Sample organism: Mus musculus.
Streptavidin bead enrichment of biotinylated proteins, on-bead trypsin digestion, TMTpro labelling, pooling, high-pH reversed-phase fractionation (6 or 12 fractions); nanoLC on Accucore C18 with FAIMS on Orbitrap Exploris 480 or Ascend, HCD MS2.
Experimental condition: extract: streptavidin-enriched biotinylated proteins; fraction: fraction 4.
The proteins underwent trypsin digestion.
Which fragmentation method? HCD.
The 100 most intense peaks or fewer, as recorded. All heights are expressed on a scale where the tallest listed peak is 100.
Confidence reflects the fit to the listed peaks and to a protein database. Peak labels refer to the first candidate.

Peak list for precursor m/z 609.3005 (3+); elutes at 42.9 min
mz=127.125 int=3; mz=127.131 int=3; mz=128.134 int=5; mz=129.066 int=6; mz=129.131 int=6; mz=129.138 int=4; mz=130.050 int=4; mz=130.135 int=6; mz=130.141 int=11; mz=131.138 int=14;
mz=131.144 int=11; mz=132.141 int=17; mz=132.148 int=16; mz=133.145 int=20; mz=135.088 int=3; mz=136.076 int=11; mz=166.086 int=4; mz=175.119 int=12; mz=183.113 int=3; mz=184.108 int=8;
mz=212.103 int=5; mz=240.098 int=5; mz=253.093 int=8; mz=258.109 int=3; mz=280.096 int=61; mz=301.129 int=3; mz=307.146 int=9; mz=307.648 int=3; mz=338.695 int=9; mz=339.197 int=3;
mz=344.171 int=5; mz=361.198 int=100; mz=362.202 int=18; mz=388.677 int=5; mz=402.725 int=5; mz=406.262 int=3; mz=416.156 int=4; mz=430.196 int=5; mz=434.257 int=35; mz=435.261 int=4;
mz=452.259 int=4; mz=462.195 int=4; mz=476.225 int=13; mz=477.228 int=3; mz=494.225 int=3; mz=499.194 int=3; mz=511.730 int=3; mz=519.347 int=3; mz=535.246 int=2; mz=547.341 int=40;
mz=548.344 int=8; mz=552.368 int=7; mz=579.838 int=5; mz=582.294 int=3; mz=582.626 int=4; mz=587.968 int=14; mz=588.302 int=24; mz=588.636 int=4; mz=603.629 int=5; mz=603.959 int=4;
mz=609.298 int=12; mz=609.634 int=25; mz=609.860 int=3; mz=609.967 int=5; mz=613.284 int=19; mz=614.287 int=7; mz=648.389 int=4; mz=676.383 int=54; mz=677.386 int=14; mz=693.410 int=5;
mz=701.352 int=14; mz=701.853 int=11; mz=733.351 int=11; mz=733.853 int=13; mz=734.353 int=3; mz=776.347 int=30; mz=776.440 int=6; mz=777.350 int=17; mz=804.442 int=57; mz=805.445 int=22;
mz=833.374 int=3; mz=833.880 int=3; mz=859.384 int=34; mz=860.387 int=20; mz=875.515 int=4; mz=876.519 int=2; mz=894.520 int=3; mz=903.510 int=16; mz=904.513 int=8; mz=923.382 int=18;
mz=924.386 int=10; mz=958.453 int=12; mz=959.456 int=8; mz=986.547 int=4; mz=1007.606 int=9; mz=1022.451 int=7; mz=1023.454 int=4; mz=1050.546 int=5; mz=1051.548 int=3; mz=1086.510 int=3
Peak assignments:
mz,ion
127.125,reporter
127.131,reporter
128.134,reporter
129.131,reporter
129.138,reporter
130.135,reporter
130.141,reporter
131.138,reporter
131.144,reporter
132.141,reporter
132.148,reporter
133.145,reporter
136.076,Imm-Y
175.119,y1
240.098,int(EQ-H2O)
253.093,int(HD)
258.109,int(EQ)
301.129,int(YH)
307.146,y4 2+
307.648,y4 2+ iso1
344.171,y2-NH3
361.198,y2
362.202,y2 iso1
388.677,y5 2+
406.262,a1
416.156,int(YHD)
430.196,y6-CH4SO 2+
434.257,b1
435.261,b1 iso1
462.195,y6 2+
476.225,y3
477.228,y3 iso1
511.730,y7 2+
519.347,a2
547.341,b2
548.344,b2 iso1
587.968,prec-CH4SO 3+
588.302,prec-CH4SO 3+ iso1
588.636,prec-CH4SO 3+ iso2
603.629,prec-NH3 3+
603.959,prec-NH3 3+ iso1
609.298,prec 3+
613.284,y4
614.287,y4 iso1
648.389,a3
676.383,b3
677.386,b3 iso1
733.351,b9 2+
733.853,b9 2+ iso1
734.353,b9 2+ iso2
776.347,y5
777.350,y5 iso1
804.442,b4
805.445,b4 iso1
859.384,y6-CH4SO
860.387,y6-CH4SO iso1
875.515,a5
876.519,a5 iso1
903.510,b5
904.513,b5 iso1
923.382,y6
924.386,y6 iso1
958.453,y7-CH4SO
959.456,y7-CH4SO iso1
986.547,b6-CH4SO
1022.451,y7
1023.454,y7 iso1
1050.546,b6
1051.548,b6 iso1
1086.510,y8-CH4SO
Leading candidate: (tmtpro)-EIEQVM(ox)YHDWR
Chance of being right: 0.99
Precursor error: +0.4 ppm
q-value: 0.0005
Organism: Mus musculus
Residues the ladder does not order: none